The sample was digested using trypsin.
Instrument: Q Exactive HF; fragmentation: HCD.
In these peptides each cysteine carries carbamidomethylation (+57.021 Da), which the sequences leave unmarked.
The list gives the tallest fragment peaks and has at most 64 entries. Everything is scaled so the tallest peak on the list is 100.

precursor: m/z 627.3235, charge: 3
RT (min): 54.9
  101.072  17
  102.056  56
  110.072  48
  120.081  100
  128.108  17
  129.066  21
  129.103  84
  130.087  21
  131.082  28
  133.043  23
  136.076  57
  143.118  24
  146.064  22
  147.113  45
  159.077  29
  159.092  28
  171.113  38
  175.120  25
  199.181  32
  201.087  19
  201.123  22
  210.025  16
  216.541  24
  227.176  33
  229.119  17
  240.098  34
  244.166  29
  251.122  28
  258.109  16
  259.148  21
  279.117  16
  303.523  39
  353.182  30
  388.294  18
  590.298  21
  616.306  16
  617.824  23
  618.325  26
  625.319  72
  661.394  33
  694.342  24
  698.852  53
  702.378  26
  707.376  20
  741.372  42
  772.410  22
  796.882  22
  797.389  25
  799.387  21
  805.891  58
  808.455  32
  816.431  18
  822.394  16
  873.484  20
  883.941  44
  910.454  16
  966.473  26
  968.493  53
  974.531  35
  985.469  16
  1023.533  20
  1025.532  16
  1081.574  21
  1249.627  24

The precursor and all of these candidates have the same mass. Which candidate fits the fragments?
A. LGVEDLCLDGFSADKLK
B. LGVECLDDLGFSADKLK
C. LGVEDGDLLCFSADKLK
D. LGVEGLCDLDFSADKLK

C = LGVEDGDLLCFSADKLK. Series b and y, matched ions: 8 for A, 8 for B, 11 for C and 8 for D.

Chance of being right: 0.99
Marked peaks: 102.056 = immonium E; 120.081 = immonium F; 129.103 = y1-H2O; 130.087 = y1-NH3; 133.043 = immonium C(cam); 143.118 = a2; 147.113 = y1; 171.113 = b2; 388.294 = y3; 661.394 = y6; 741.372 = y13²⁺; 796.882 = y14-H2O²⁺; 797.389 = y14-NH3²⁺; 799.387 = b8; 805.891 = y14²⁺; 808.455 = y7; 883.941 = y16²⁺; 968.493 = y8; 1081.574 = y9